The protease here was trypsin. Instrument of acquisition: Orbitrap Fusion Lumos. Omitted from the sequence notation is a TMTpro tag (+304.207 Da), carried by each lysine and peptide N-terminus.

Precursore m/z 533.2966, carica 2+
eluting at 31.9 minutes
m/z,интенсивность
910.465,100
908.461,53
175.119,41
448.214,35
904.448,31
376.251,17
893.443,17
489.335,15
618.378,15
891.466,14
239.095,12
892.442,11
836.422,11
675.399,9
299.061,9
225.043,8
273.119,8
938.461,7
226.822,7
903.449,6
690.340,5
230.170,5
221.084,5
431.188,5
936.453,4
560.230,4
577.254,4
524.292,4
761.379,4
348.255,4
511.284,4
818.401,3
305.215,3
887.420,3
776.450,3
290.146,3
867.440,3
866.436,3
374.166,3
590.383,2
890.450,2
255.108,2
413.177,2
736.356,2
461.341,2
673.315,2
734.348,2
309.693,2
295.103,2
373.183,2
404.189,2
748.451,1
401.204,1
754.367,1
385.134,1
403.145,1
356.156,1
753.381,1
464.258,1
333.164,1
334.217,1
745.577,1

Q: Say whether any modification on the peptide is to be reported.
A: Negative.

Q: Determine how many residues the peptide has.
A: The peptide is 7 residues long.

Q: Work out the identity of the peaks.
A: 175.119 [y1] | 273.119 [y2-NH3] | 290.146 [y2] | 305.215 [intact tag] | 348.255 [a1] | 373.183 [y3-H2O] | 374.166 [y3-NH3] | 376.251 [b1] | 401.204 [int IEGT] | 403.145 [int EGTD] | 431.188 [y4-NH3] | 448.214 [y4] | 461.341 [a2] | 489.335 [b2] | 524.292 [precursor-H2O^2] | 560.230 [y5-NH3] | 577.254 [y5] | 590.383 [a3] | 618.378 [b3] | 673.315 [y6-NH3] | 675.399 [b4] | 690.340 [y6] | 748.451 [a5] | 776.450 [b5] | 891.466 [b6]

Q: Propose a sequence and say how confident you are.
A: AIEGTDR
Probability correct: 99%

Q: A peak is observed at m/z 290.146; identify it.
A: For m/z 290.146, the assignment is y2: the last 2 residues (DR), charge 1+.

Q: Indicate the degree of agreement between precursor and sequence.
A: m/z calculated: 533.2966. Resulting error: 0.0 ppm.